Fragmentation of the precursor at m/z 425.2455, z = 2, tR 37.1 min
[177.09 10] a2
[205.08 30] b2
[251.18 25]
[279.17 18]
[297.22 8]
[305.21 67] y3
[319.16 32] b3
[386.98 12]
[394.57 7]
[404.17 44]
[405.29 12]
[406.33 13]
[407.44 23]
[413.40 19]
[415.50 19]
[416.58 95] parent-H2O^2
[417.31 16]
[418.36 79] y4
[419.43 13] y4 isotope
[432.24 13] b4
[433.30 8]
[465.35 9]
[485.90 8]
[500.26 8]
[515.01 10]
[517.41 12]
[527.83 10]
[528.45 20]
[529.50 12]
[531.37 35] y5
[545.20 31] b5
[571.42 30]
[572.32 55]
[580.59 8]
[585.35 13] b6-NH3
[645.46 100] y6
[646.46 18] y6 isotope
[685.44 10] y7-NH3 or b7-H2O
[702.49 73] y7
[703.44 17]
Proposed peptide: FGNIIGTK
Est. probability: 0.99
Molecular formula: C39H64N10O11 | Monoisotopic mass: 848.4756 Da | Precursor error: +1.0 ppm | Share of listed intensity explained: 59% | Backbone bonds with an ion: 5 of 7 | Source protein: Aminotransferase, alanine--glyoxylate transaminase (CD630_25320, Q182L9) | Measured neutral mass: 848.476 Da

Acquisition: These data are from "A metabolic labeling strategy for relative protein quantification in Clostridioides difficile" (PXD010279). Taxonomy: Clostridioides difficile 630. Cytosolic protein from sonicated cells, 14N sample mixed 1:1 with 15N heavy standard, SDS-PAGE with 10 gel slices, in-gel trypsin digestion, iRT peptides; nanoLC C18 80 min gradient, LTQ Orbitrap Velos Pro, top-20 DDA. Conditions of this sample: strain: 630Δerm; material: cells; extract: cytosolic protein fraction; medium: brain heart infusion (BHI) complex medium; time: late exponential phase; internal standard: 15N-labelled cells grown on 15N-CDCM. Cleaved with trypsin. Peptides were fragmented with CID and the spectra were recorded on LTQ Orbitrap Velos. Fragments were measured at unit resolution, so match them within 0.5 m/z.